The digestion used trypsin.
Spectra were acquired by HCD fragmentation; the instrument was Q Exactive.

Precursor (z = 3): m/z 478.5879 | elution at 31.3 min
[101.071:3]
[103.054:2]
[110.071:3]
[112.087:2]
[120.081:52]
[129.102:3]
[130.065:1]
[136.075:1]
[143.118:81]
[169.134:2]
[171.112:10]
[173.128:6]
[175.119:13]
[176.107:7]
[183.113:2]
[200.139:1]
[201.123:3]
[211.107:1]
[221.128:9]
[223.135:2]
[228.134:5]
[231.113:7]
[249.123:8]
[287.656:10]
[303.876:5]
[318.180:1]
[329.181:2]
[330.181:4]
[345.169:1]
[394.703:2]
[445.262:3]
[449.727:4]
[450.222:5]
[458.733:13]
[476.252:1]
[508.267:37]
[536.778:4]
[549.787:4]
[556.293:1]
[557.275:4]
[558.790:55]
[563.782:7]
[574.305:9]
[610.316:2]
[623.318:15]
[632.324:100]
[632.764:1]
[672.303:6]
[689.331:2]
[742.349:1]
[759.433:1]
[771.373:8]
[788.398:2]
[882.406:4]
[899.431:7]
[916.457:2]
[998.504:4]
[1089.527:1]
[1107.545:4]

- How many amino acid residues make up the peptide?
  The peptide has 12 residues.

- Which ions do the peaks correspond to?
  175.119,y1
445.262,y3
223.135,y3^2+
574.305,y4
287.656,y4^2+
689.331,y5
345.169,y5^2+
788.398,y6
394.703,y6^2+
916.457,y7
458.733,y7^2+
508.267,y8^2+
558.790,y9^2+
632.324,y10^2+
171.112,b2
318.180,b3
556.293,y4-18
557.275,y4-17
672.303,y5-17
771.373,y6-17
899.431,y7-17
449.727,y7-18^2+
450.222,y7-17^2+
998.504,y8-17
549.787,y9-18^2+
623.318,y10-18^2+
143.118,a2
173.128,internal-TV-28
183.113,internal-TV-18
200.139,internal-VQ-28
201.123,internal-TV
221.128,internal-FT-28
228.134,internal-VQ
231.113,internal-FT-18
249.123,internal-FT
329.181,internal-TVQ
476.252,internal-FTVQ
101.071,Imm-Q
112.087,Imm-R-17
120.081,Imm-F

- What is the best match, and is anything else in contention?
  {"GIFTVQVDENRR": "99%"}

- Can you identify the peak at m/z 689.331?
  That peak, m/z 689.331, is y5: the last 5 residues (DENRR), charge 1+.

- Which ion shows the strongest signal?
  Peak at m/z 632.324, assigned y10^2+: the last 10 residues (FTVQVDENRR), charge 2+.

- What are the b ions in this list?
  b2 and b3.